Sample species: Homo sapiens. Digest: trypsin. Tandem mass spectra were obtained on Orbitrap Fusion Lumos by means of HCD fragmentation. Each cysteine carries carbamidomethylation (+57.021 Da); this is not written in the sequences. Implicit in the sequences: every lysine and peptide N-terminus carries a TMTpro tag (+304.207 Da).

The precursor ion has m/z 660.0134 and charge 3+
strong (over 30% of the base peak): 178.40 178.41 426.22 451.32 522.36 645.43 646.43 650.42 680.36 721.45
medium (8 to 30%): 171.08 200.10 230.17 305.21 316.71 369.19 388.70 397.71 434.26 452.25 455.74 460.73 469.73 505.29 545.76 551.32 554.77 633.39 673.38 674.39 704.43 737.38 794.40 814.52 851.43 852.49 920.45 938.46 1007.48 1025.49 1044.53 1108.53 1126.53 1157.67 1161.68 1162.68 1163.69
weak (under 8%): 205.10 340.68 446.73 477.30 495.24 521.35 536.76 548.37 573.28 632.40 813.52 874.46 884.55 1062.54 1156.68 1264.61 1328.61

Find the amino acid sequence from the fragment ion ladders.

Since the precursor at m/z 660.0134 has charge 3+, its neutral mass is 1977.018 Da.

y ladder (C-terminus first), start = water + proton (19.018):
y1 451.32: +432.30 = K(+304.21)
y2 522.36: +71.04 = A
y3 650.42: +128.06 = Q
y4 721.45: +71.03 = A
y5 852.49: +131.04 = M
Spacing between the final y ion and MH+: 1125.54 = a gap, left open

Series: b; read from: N-terminus; start: a proton (1.007):
b1 452.25: +451.24 = M(+15.99) with the terminal +304.21
b2 551.32: +99.07 = V
b3 680.36: +129.04 = E
b4 737.38: +57.02 = G
b5 794.40: +57.02 = G
b6 851.43: +57.03 = G
b7 938.46: +87.03 = S
b8 1025.49: +87.03 = S
b9 1126.53: +101.04 = T
b11 1328.61: +202.08 = a gap (could be A + M, or T + T, in either order)
Whole peptide (MH+, less water) minus the last b ion: 631.41 = a gap, left open

The peptide that matches is M[Oxidation]VEGGGSSTMAQAK, with a calculated mass of 1977.016 Da.

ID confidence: confident
Fragment assignments:
AQ internal: 200.10
cleaved tag: 305.21
y1: 451.32
b1: 452.25
y2: 522.36
b2: 551.32
y3-H2O: 632.40
y3-NH3: 633.39
y3: 650.42
b4-CH4SO: 673.38
b3: 680.36
y4-NH3: 704.43
y4: 721.45
b4: 737.38
b5: 794.40
b6: 851.43
y5: 852.49
b7-CH4SO: 874.46
b7-H2O: 920.45
b7: 938.46
b8-H2O: 1007.48
b8: 1025.49
b9-CH4SO: 1062.54
b9-H2O: 1108.53
b9: 1126.53
b11-CH4SO: 1264.61
b11: 1328.61